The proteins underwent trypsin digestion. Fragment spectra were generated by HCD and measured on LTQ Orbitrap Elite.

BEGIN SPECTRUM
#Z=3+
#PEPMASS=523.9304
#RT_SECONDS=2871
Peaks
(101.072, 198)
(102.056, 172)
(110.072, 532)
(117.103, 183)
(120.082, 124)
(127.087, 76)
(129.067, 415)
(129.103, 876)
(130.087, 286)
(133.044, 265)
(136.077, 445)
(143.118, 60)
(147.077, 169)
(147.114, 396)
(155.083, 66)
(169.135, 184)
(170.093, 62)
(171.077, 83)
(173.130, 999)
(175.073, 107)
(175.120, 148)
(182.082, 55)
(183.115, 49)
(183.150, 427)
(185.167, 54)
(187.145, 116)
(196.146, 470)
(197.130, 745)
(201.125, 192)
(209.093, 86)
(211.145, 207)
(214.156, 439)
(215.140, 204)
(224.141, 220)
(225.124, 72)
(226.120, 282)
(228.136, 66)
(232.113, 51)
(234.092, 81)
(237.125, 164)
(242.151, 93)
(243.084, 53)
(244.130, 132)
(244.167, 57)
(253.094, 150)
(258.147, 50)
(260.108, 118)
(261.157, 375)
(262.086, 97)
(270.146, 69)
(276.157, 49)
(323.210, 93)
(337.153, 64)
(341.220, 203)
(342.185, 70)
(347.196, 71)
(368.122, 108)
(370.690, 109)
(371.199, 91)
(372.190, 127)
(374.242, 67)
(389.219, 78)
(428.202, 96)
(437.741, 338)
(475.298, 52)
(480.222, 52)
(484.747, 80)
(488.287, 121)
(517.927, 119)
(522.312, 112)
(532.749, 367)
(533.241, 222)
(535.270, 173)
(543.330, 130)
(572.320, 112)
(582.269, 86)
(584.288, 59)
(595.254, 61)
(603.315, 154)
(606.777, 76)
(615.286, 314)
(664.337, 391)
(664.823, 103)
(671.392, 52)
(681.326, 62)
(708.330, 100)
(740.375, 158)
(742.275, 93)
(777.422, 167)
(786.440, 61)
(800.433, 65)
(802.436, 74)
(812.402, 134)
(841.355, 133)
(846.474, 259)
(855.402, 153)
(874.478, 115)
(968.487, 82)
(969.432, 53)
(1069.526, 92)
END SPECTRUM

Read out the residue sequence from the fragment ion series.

A precursor at m/z 523.9304 with charge 3+ means a neutral mass of 1568.769 Da.

y-ion series, C-terminus onward, starting at 19.018 (water plus a proton):
y1 147.114: +128.096 = K
y2 261.157: +114.043 = N
y3 389.219: +128.062 = Q
y4 488.287: +99.068 = V
y5 603.315: +115.028 = D
y6 740.375: +137.060 = H
y7 855.402: +115.027 = D
y8 968.487: +113.085 = L/I
y9 1069.526: +101.039 = T
MH+ - last y ion: 500.25 = a gap that this step does not resolve

The b series is read from the N-terminus and starts from a proton (1.007):
b2 242.151: +241.144 = a gap (could be L/I + Q, in either order)
b3 341.220: +99.069 = V

The complement of y 1069.526 lies 160.04 from b 341.220: C(+57.02)

From these steps alone: <241.144>VC(cam)TLDHDVQNK. Leu and Ile weigh the same, so both are written L.

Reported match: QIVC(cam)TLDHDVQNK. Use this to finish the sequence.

241.144: QI, 241.143 by calculation
The peptide's calculated mass is 1568.762 Da.

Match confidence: very strong
Ion assignments: 101.072 a1; 110.072 H immonium; 129.103 y1-H2O; 130.087 y1-NH3; 133.044 C(cam) immonium; 147.114 y1; 214.156 a2; 224.141 b2-H2O; 225.124 b2-NH3; 242.151 b2; 244.130 y2-NH3; 261.157 y2; 323.210 b3-H2O; 341.220 b3; 368.122 int. DHD; 370.690 y6++; 372.190 y3-NH3; 389.219 y3; 428.202 y7++; 480.222 int. HDVQ; 484.747 y8++; 488.287 y4; 517.927 precursor-H2O+++; 532.749 b9-H2O++; 533.241 b9-NH3++; 535.270 y9++; 584.288 b5-H2O; 603.315 y5; 606.777 y10-NH3++; 615.286 y10++; 664.823 y11++; 740.375 y6; 812.402 b7-H2O; 855.402 y7; 968.487 y8; 1069.526 y9
Apparently also in the isolation window: SSPIMSVAEK, 2+, precursor 524.77. Ions: 175.073 b2; 276.157 y2; 347.196 y3; 664.337 y6; 777.422 y7; 874.478 y8